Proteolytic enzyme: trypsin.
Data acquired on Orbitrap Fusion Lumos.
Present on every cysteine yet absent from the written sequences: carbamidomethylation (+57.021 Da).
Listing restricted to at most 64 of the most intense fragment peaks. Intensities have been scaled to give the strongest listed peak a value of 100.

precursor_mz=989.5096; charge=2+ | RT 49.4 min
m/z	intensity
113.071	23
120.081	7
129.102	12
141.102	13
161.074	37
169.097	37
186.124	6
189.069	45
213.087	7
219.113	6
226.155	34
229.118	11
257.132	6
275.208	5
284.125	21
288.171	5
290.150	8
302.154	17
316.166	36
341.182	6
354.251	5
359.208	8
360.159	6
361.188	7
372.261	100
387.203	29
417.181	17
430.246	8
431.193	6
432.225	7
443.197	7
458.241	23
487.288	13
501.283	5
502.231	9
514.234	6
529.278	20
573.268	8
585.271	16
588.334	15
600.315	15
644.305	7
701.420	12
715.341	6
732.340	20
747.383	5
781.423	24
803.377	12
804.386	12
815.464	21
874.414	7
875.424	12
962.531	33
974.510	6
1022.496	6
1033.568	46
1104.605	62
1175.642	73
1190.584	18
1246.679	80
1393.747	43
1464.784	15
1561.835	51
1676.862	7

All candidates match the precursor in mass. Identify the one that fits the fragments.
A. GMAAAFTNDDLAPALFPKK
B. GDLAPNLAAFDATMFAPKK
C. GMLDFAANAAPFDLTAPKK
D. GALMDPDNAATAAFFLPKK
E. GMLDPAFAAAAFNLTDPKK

Best fit: E
Match counts for b and y ions: 3 for A, 2 for B, 8 for C, 4 for D and 24 for E.

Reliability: 99%
Interpreted peaks:
275.208: y2
372.261: y3
487.288: y4
588.334: y5
701.420: y6
815.464: y7
962.531: y8
1033.568: y9
1104.605: y10
1175.642: y11
1246.679: y12
1393.747: y13
1464.784: y14
1561.835: y15
781.423: y15(2+)
1676.862: y16
189.069: b2
302.154: b3
417.181: b4
514.234: b5
585.271: b6
732.340: b7
803.377: b8
874.414: b9
129.102: y1-H2O
354.251: y3-H2O
161.074: a2
141.102: int(PA-CO)
169.097: int(PA)
213.087: int(DP)
219.113: int(AF)
226.155: int(PK)
229.118: int(LD)
284.125: int(DPA)
290.150: int(AFA)
316.166: int(PAF)
341.182: int(DPK)
360.159: int(MLD)
361.188: int(AFAA)
387.203: int(PAFA)
431.193: int(DPAF)
458.241: int(PAFAA)
529.278: int(PAFAAA)
120.081: F immonium
804.386: b8 iso1